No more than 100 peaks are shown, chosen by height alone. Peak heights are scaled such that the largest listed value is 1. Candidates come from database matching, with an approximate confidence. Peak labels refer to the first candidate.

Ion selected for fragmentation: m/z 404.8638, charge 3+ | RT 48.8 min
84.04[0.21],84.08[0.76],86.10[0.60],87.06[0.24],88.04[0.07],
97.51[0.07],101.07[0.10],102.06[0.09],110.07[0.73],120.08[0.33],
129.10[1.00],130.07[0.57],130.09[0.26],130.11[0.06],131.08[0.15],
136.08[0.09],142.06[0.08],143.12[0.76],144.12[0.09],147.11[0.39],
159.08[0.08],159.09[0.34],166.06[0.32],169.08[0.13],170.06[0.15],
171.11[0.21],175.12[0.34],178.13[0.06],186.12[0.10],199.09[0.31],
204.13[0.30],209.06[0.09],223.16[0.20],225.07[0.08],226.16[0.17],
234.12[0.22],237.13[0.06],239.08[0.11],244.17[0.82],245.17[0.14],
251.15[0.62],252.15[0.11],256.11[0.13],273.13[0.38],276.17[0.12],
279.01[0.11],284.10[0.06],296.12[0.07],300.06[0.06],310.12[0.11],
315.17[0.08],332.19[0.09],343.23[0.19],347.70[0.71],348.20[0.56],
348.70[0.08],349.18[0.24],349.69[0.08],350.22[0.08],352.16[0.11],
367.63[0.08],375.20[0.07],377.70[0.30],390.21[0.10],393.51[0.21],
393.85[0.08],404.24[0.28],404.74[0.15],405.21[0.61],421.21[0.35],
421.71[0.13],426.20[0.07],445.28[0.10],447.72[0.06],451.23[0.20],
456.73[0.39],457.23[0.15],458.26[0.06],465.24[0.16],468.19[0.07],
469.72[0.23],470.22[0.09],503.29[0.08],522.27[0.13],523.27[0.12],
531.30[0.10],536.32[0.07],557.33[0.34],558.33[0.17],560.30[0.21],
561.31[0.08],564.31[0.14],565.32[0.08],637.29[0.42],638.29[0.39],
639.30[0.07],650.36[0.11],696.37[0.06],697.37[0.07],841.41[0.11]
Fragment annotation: 129.10 (y1-H2O+), 84.08 (imm. K-NH3), 110.07 (imm. H), 86.10 (imm. L/I), 456.73 (y9++), 147.11 (y1+), 273.13 (a2+), 421.21 (y8++), 159.09 (imm. W), 204.13 (y2+), 377.70 (y7++), 130.09 (y1-NH3+), 349.18 (y6++), 87.06 (a1+), 84.04 (imm. Q-NH3), 560.30 (y5+), 457.23 (y9++ isotope), 421.71 (y8++ isotope), 841.41 (y8+), 310.12 (internal-GHD), 186.12 (y2-H2O+), 101.07 (imm. Q), 445.28 (y4+), 332.19 (y3+), 561.31 (y5+ isotope), 315.17 (y3-NH3+), 349.69 (y6++ isotope), 88.04 (imm. D), 697.37 (y6+), 447.72 (y9-H2O++), 284.10 (b2-NH3+), 130.11 (y1-H2O+ isotope)
Suggested sequence: NWASGHDLQGK, probability 99%
Mods: none
Formula: C52H77N17O17
Precursor mass error: +1.0 ppm
Stretches of unproven order: N1-W2

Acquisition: Species in the dataset: Homo sapiens and Mus musculus. The digesting enzyme was trypsin. Measurements were performed with Q Exactive as the instrument.